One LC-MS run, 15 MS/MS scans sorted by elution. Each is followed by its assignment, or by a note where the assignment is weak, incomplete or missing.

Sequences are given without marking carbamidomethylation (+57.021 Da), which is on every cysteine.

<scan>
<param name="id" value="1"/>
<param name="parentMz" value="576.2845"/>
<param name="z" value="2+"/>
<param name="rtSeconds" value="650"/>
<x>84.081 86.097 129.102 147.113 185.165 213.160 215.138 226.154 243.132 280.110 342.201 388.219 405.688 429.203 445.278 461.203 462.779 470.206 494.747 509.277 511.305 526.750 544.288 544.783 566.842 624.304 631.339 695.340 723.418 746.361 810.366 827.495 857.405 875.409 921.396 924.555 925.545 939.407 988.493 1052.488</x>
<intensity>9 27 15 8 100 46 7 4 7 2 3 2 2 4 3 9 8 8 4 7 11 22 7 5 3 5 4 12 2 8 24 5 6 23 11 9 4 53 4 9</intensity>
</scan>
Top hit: VLEDADM(+15.99)SKK (confidence 0.99)
Explained intensity: 86%
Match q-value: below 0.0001
Source protein: Delta-aminolevulinic acid dehydratase (100120866, A0A7M7G5S9)
Marked peaks:
y1	147.113
y4	509.277
y5	624.304
y6	695.340
y7	810.366
y7++	405.688
y8	939.407
y8++	470.206
y9	1052.488
y9++	526.750
b2	213.160
b3	342.201
y1-H2O	129.102
y4-CH4SO	445.278
y6-CH4SO	631.339
y8-CH4SO	875.409
y8-H2O	921.396
y8-H2O++	461.203
y9-CH4SO	988.493
y9-CH4SO++	494.747
a2	185.165
prec-CH4SO++	544.288
internal LE-CO	215.138
internal LE	243.132
immonium K-NH3	84.081
immonium L/I	86.097

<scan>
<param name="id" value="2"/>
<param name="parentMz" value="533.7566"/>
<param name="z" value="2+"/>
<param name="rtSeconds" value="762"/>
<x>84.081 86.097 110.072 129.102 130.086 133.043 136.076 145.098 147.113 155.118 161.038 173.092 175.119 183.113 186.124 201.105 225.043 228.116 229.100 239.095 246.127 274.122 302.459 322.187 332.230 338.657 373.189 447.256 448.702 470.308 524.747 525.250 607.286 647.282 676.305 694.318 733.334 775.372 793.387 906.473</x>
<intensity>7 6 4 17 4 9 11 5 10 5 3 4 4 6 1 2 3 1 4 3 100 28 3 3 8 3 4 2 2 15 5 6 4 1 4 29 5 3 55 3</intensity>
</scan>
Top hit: CIVSCDGKK (confidence 0.99)
Explained intensity: 79%
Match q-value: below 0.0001
Marked peaks:
y1	147.113
y3	332.230
y4	447.256
y5	607.286
y6	694.318
y7	793.387
y8	906.473
b2	274.122
b3	373.189
y1-H2O	129.102
y1-NH3	130.086
y6-H2O	676.305
y6-H2O++	338.657
y7-H2O	775.372
a1	133.043
a2	246.127
prec-H2O++	524.747
internal GK	186.124
immonium K-NH3	84.081
immonium L/I	86.097
prec-H2O++ iso1	525.250

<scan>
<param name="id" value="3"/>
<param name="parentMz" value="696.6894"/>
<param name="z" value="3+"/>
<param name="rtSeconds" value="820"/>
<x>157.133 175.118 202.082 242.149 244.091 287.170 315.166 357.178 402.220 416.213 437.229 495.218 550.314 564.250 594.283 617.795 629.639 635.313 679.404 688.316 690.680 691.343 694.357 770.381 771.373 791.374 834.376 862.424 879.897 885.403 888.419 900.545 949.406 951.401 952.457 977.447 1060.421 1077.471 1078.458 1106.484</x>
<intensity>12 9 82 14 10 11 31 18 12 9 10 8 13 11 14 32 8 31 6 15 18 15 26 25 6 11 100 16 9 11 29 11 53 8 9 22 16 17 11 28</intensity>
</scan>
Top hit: ALKGTDDMRAPEHTHRPR (confidence 0.90)
Explained intensity: 20%
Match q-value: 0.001
Source protein: Myofilin (100120906, A0A7M7H4W4)
Marked peaks:
y1	175.118
y6++	402.220
y11++	694.357
y15++	888.419
y16++	952.457
y16+++	635.313
y15-NH3++	879.897
a2	157.133
prec-H2O+++	690.680
Further peaks fit a co-eluting peptide: SAKEDANICTQR/2 at m/z 696.83, with b3 287.170, b4 416.213, y4 564.250, y6 791.374, y8 977.447, y9 1106.484

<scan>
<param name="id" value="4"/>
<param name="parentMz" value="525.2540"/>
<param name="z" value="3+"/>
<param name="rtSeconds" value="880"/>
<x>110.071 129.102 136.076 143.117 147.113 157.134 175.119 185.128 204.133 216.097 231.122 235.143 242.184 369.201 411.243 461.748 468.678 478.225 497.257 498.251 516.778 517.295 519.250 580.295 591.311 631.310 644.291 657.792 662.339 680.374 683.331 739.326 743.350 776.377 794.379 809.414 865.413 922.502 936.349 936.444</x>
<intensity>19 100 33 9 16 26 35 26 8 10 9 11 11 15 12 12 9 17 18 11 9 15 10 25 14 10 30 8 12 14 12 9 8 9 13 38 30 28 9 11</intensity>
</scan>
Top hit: QLKDSQMVM(+15.99)QGHR (confidence 0.90)
Explained intensity: 23%
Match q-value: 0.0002
Marked peaks:
y1	175.119
y3	369.201
y4	497.257
y5	644.291
y5-CH4SO	580.295
b6-NH3	683.331
prec-H2O+++	519.250
immonium H	110.071

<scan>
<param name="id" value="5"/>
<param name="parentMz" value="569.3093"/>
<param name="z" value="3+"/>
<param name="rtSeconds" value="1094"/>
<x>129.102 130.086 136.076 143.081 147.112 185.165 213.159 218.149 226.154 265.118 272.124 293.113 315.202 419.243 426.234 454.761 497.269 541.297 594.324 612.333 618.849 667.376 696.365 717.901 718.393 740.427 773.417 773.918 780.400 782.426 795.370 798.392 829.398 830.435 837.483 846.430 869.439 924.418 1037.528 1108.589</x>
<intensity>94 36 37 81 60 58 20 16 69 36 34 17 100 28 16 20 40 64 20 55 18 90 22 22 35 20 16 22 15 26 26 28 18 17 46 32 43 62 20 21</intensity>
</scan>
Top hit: AAETPKAEAPKAPEPAK (confidence 0.99)
Explained intensity: 75%
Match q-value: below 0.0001
Source protein: Dihydrolipoyllysine-residue succinyltransferase component of 2-oxoglutarate dehydrogenase complex, mitochondrial (100120735, A0A7M7G6E5)
Marked peaks:
y1	147.112
y2	218.149
y3	315.202
y5	541.297
y6	612.333
y7	740.427
y8	837.483
y8++	419.243
y9++	454.761
y11	1108.589
y12++	618.849
y13++	667.376
y14++	717.901
y15++	782.426
b2	143.081
b3	272.124
b8	798.392
b9	869.439
b14++	696.365
b16++	780.400
y1-H2O	129.102
y1-NH3	130.086
y4-H2O	426.234
y6-H2O	594.324
y15-H2O++	773.417
internal PK	226.154
internal PKAEA	497.269
y15-H2O++ iso1	773.918

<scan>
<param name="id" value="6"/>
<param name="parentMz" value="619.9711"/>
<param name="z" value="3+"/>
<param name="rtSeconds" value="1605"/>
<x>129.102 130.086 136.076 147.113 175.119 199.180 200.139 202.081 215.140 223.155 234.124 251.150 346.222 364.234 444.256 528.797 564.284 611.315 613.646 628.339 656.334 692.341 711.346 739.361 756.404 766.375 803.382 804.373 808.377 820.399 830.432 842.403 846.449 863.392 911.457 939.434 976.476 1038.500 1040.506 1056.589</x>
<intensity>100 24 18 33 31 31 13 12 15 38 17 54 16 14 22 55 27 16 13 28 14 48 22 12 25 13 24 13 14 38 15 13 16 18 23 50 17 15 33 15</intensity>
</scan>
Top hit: IIQHCGTEVQQEM(+15.99)LR (confidence 0.90)
Explained intensity: 33%
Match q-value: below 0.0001
Marked peaks:
y1	175.119
y4	564.284
y5	692.341
y6	820.399
b8	939.434
b9	1038.500
b14++	842.403
y5-CH4SO	628.339
y6-CH4SO	756.404
y6-NH3	803.382
a2	199.180

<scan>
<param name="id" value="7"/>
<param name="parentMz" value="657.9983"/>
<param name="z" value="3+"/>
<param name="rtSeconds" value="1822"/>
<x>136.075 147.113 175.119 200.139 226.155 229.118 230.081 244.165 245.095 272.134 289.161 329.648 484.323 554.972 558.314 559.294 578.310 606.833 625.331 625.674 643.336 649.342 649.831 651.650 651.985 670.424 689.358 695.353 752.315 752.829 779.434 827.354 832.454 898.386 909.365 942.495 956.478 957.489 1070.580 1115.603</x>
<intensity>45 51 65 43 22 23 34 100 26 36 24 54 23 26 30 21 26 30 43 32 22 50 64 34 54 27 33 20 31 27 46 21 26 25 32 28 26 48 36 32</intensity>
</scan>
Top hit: RRDDDEGSATAQSVPLVR (confidence 0.90)
Explained intensity: 18%
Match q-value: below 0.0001
Marked peaks:
y1	175.119
y4	484.323
y6	670.424
b4++	272.134
b5++	329.648
y13-NH3++	649.342

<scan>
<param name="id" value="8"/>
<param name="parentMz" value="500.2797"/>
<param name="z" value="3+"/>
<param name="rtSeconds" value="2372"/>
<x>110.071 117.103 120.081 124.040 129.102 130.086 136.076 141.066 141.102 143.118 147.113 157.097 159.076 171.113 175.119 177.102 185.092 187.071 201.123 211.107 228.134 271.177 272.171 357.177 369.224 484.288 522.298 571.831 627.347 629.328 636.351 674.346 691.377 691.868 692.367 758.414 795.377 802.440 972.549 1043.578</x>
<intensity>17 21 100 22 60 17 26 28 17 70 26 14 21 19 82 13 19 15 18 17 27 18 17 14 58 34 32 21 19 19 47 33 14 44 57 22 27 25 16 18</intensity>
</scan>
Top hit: VQEVAGLKEELQR (confidence 0.99)
Explained intensity: 39%
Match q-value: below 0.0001
Marked peaks:
y1	175.119
y5	674.346
y6	802.440
y8	972.549
y9	1043.578
y9++	522.298
y10++	571.831
y11++	636.351
b2	228.134
b3	357.177
y11-H2O++	627.347
y12-H2O++	691.377
y12-NH3++	691.868
b2-NH3	211.107
y12-NH3++ iso1	692.367

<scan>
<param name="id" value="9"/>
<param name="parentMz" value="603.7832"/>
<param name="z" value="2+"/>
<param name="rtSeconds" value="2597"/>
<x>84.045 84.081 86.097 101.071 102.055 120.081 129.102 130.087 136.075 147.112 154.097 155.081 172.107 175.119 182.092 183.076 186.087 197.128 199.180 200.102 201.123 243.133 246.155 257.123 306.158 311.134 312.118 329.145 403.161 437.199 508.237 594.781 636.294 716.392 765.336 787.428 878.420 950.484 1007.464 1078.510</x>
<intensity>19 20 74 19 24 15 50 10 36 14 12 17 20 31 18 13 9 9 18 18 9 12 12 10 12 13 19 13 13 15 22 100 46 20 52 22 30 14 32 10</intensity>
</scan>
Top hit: QAELEQAMMR (confidence 0.99)
Explained intensity: 65%
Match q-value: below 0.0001
Marked peaks:
y1	175.119
y2	306.158
y3	437.199
y4	508.237
y5	636.294
y6	765.336
y7	878.420
y8	1007.464
b2	200.102
b3	329.145
b2-H2O	182.092
b2-NH3	183.076
b3-H2O	311.134
b3-NH3	312.118
a1	101.071
a2	172.107
prec-H2O++	594.781
internal EL	243.133
immonium E-H2O	84.045
immonium L/I	86.097
immonium E	102.055

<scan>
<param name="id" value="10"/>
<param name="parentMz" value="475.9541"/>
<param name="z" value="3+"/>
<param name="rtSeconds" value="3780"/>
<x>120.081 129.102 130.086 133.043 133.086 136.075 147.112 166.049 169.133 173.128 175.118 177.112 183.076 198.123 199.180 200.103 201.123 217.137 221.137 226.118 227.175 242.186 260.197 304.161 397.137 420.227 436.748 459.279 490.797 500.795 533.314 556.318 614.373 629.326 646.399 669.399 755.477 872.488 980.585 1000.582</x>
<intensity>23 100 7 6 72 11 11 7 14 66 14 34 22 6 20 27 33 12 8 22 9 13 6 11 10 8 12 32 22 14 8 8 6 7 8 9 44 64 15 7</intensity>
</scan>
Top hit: AQLLKPELLCLK (confidence 0.99)
Explained intensity: 39%
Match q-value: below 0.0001
Source protein: Transferrin-like domain-containing protein (A0A7M7G350)
Marked peaks:
y1	147.112
y2	260.197
y3	420.227
y4	533.314
y5	646.399
y7	872.488
y7++	436.748
y8	1000.582
y8++	500.795
b2	200.103
y1-H2O	129.102
y1-NH3	130.086
y2-H2O	242.186
y11-NH3++	669.399
b2-NH3	183.076
immonium C(cam)	133.043

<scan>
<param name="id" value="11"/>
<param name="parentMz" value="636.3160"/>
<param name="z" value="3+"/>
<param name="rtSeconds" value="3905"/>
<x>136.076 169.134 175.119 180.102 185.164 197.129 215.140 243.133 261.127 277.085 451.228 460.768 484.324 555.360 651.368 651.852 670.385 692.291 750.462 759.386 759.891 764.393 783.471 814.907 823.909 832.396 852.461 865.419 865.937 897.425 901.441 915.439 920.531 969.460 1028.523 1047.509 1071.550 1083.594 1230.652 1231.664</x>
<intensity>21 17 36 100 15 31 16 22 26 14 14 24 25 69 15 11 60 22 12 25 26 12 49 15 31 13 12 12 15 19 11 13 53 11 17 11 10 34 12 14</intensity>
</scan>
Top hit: IM(+15.99)ESEAFYHLDAPVIR (confidence 0.99)
Explained intensity: 60%
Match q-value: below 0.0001
Source protein: Pyruvate dehydrogenase E1 component subunit beta (A0A7M7G6J2)
Marked peaks:
y1	175.119
y4	484.324
y5	555.360
y6	670.385
y7	783.471
y8	920.531
y8++	460.768
y9	1083.594
y10	1230.652
y13++	759.386
y14++	823.909
y15++	897.425
b2	261.127
y14-H2O++	814.907
b2-CH4SO	197.129
internal M(+15.99)E	277.085
immonium Y	136.076
y13++ iso1	759.891
y10 iso1	1231.664

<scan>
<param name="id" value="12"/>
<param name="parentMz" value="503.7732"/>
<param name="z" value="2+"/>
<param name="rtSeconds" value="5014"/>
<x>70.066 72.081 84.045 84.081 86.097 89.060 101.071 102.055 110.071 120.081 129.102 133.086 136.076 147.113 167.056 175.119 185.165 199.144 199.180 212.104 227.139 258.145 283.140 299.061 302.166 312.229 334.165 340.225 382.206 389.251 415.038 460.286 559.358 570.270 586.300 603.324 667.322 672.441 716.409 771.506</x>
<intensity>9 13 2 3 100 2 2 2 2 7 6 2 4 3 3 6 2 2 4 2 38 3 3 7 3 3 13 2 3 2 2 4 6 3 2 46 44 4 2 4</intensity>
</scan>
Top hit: (+42.01)-ALIPTM(+15.99)FR (confidence 0.99)
Explained intensity: 75%
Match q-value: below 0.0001
Source protein: SHSP domain-containing protein (100114572, A0A7M7QS06)
Marked peaks:
y1	175.119
y4	570.270
y5	667.322
y5++	334.165
b2	227.139
b3	340.225
y5-CH4SO	603.324
y5-CH4SO++	302.166
y6-CH4SO	716.409
a2	199.144
a3	312.229
immonium P	70.066
immonium L/I	86.097
immonium F	120.081

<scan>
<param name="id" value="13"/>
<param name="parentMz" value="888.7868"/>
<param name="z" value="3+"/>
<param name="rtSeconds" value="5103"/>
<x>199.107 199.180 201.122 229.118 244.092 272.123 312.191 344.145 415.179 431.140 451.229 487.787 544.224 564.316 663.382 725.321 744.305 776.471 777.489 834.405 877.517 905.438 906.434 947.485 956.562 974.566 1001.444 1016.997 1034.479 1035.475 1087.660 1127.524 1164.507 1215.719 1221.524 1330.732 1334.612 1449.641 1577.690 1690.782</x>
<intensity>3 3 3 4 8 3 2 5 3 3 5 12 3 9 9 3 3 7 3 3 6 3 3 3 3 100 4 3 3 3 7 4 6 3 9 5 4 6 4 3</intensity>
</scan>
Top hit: IDDAEEAKEYGIDQLPTLVLFER (confidence 0.99)
Explained intensity: 88%
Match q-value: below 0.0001
Source protein: Thioredoxin domain-containing protein (100118209, A0A7M7H2L4)
Marked peaks:
y3	451.229
y4	564.316
y5	663.382
y6	776.471
y7	877.517
y8	974.566
y8++	487.787
y9	1087.660
y10	1215.719
y11	1330.732
b2	229.118
b3	344.145
b4	415.179
b5	544.224
b7	744.305
b9	1001.444
b10	1164.507
b11	1221.524
b12	1334.612
b13	1449.641
b13++	725.321
b14	1577.690
b15	1690.782
y8-H2O	956.562
a2	201.122
internal PT	199.107
internal DQ	244.092
internal LPT	312.191
internal DDAE	431.140

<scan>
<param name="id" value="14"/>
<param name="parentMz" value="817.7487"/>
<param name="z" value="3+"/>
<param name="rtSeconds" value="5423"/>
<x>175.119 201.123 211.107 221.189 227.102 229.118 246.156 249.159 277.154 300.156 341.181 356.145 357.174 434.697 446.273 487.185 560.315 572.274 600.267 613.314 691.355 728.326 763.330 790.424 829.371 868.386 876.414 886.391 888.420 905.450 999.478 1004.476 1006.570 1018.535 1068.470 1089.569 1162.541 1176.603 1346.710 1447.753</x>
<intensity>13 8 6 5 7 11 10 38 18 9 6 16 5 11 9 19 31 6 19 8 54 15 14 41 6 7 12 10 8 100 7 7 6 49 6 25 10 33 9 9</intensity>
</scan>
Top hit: IYPEEMIQTGLSAIDVMNSIAR (confidence 0.99)
Explained intensity: 87%
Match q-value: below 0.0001
Source protein: Vacuolar proton pump subunit B (A0A7M7QG82)
Marked peaks:
y1	175.119
y2	246.156
y4	446.273
y5	560.315
y6	691.355
y7	790.424
y8	905.450
y9	1018.535
y10	1089.569
y11	1176.603
y13	1346.710
y14	1447.753
b2	277.154
b6	763.330
b7	876.414
b8	1004.476
b10	1162.541
y8-NH3	888.420
a2	249.159
internal LS	201.123
internal PE	227.102
internal ID	229.118
internal AID	300.156
internal PEE	356.145
internal PEEM	487.185
internal PEEMI	600.267
internal PEEMIQ	728.326

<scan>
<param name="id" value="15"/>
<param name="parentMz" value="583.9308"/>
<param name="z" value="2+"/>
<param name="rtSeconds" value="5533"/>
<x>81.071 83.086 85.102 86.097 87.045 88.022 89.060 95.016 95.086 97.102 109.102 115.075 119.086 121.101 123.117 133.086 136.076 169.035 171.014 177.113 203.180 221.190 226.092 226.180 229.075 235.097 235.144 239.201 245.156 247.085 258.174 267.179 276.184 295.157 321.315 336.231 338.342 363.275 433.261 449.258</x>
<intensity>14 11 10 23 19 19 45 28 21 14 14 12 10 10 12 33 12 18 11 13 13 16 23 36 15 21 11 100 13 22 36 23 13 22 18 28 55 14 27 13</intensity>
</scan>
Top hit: no reliable match

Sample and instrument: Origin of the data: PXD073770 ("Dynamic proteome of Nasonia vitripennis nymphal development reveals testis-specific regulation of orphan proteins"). Sampled organism(s): Nasonia vitripennis. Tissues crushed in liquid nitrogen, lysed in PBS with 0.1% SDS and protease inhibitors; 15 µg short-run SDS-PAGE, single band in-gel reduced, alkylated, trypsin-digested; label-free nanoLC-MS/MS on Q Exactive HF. Proteolysis was carried out with trypsin. The experiment used Q Exactive HF as its mass spectrometer.